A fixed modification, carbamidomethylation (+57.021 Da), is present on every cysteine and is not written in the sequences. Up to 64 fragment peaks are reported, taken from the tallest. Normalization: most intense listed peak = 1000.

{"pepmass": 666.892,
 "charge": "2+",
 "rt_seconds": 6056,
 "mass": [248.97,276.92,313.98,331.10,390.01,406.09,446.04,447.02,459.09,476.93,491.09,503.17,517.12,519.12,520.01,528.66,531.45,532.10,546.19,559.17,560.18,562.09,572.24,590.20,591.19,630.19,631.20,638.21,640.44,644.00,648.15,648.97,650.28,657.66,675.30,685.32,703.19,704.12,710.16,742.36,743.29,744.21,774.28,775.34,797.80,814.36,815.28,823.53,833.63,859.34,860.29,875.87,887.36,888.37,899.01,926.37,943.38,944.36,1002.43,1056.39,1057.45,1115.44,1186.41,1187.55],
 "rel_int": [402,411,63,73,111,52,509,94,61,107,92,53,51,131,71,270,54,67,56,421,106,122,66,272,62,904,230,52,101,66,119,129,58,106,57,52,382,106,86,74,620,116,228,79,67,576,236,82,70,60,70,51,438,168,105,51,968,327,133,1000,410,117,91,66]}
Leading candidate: YLIEALALDIAK, probability 99%
Calculated mass: 1331.7701 Da
Cleavages seen: 10 of 11
Neutral mass: 1331.769 Da
Residues the ladder does not order: Y1-L2
Peak annotations: 248.97 a2 | 276.92 b2 | 313.98 y3-17 | 331.10 y3 | 390.01 b3 | 446.04 y4 | 447.02 y4 iso1 | 491.09 a4 | 519.12 b4 | 528.66 y10(2+) | 559.17 y5 | 560.18 y5 iso1 | 562.09 a5 | 572.24 b5-18 | 590.20 b5 | 591.19 b5 iso1 | 630.19 y6 | 631.20 y6 iso1 | 657.66 p-18(2+) | 675.30 a6 | 685.32 b6-18 | 703.19 b6 | 704.12 b6 iso1 | 743.29 y7 | 744.21 y7 iso1 | 774.28 b7 | 775.34 b7 iso1 | 814.36 y8 | 815.28 y8 iso1 | 859.34 a8 | 887.36 b8 | 888.37 b8 iso1 | 926.37 y9-17 | 943.38 y9 | 944.36 y9 iso1 | 1002.43 b9 | 1056.39 y10 | 1057.45 y10 iso1 | 1115.44 b10 | 1186.41 b11 | 1187.55 b11 iso1

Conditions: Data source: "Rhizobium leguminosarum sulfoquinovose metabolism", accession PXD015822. This sample is of Rhizobium cf. leguminosarum origin. Proteins were subjected to digestion with trypsin. Spectra were recorded on LTQ Orbitrap Elite using CID fragmentation. Fragment masses are of low resolution, good to about 0.5 m/z.